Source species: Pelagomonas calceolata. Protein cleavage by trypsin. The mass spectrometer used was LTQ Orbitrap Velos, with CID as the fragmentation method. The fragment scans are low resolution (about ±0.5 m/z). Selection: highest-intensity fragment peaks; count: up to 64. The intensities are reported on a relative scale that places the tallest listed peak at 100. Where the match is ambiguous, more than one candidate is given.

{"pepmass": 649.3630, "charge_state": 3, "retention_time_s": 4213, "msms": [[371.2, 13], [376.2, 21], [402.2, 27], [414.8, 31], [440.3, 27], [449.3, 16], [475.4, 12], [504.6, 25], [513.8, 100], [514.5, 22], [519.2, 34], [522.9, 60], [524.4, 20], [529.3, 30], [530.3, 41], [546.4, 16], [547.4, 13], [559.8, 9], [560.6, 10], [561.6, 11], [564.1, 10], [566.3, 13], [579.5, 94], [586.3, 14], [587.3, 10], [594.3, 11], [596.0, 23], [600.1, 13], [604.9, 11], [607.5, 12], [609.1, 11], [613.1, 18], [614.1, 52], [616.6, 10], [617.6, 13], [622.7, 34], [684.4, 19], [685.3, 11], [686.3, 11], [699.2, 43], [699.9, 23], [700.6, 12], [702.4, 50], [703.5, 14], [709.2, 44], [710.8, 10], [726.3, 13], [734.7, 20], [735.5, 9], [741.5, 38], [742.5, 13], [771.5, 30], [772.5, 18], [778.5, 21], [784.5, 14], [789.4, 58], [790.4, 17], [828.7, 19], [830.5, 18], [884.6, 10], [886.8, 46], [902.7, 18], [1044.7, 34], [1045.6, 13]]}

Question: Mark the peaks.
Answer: y3 at 402.2, y4 at 530.3, y6 at 702.4, y7 at 789.4, y10++ at 559.8, b3 at 529.3, b5 at 741.5, b8 at 1044.7, b8++ at 522.9, b9++ at 579.5, b10++ at 622.7, b15++ at 886.8, y6-H2O at 684.4, y7-H2O at 771.5, b8-H2O++ at 513.8, b10-H2O++ at 614.1, b12++ or y13++ at 709.2, y6 iso1 at 703.5, b5 iso1 at 742.5, y7-H2O iso1 at 772.5, y7 iso1 at 790.4, b8 iso1 at 1045.6

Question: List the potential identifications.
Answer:
1. [TMT6plex]-LADVLSSELSATQNLR: confident, 99%

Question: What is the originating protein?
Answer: Uncharacterized protein (PECAL_5P23050, A0A8J2T112), residues 254 to 269.

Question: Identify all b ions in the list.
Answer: b3, b5, b8, b9, b10 and b15.